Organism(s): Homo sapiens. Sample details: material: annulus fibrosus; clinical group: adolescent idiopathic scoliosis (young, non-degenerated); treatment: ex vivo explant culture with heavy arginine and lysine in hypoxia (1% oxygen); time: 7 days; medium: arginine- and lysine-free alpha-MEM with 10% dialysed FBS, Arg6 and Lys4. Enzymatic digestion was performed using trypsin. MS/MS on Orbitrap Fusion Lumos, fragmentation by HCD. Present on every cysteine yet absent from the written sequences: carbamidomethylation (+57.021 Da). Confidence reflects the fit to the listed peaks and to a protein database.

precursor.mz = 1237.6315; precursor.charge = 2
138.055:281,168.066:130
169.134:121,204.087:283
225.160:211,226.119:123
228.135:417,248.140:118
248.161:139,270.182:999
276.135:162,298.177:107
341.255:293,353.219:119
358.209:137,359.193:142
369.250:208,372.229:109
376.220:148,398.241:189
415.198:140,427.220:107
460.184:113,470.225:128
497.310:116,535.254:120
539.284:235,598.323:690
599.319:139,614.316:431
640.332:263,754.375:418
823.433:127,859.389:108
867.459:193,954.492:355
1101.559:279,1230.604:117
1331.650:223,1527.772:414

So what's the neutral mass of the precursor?
Applying (m/z − 1.00728) × 2 yields 2473.248 Da.

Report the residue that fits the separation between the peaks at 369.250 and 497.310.
Gap: 128.060 | Match: glutamine (Q) | Residue mass: 128.059

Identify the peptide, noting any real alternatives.
VGLVQFSDTPVTEFSLNTYQTK
Estimated probability: 0.99
Alternatives: none

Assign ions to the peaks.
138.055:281 [unknown],168.066:130 [unknown]
169.134:121 [unknown],204.087:283 [unknown]
225.160:211 [unknown],226.119:123 [unknown]
228.135:417 [int. VQ],248.140:118 [int. QF-CO]
248.161:139 [y2],270.182:999 [b3]
276.135:162 [int. QF],298.177:107 [int. TPV]
341.255:293 [a4],353.219:119 [unknown]
358.209:137 [y3-H2O],359.193:142 [y3-NH3]
369.250:208 [b4],372.229:109 [unknown]
376.220:148 [y3],398.241:189 [int. GLVQ]
415.198:140 [unknown],427.220:107 [int. PVTE]
460.184:113 [unknown],470.225:128 [unknown]
497.310:116 [b5],535.254:120 [unknown]
539.284:235 [y4],598.323:690 [unknown]
599.319:139 [unknown],614.316:431 [unknown]
640.332:263 [y5],754.375:418 [y6]
823.433:127 [unknown],859.389:108 [unknown]
867.459:193 [y7],954.492:355 [y8]
1101.559:279 [y9],1230.604:117 [y10]
1331.650:223 [y11],1527.772:414 [y13]

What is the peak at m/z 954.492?
m/z 954.492 is labelled y8, which refers to the last 8 residues (SLNTYQTK), charge 1+.

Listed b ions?
b3, b4 and b5.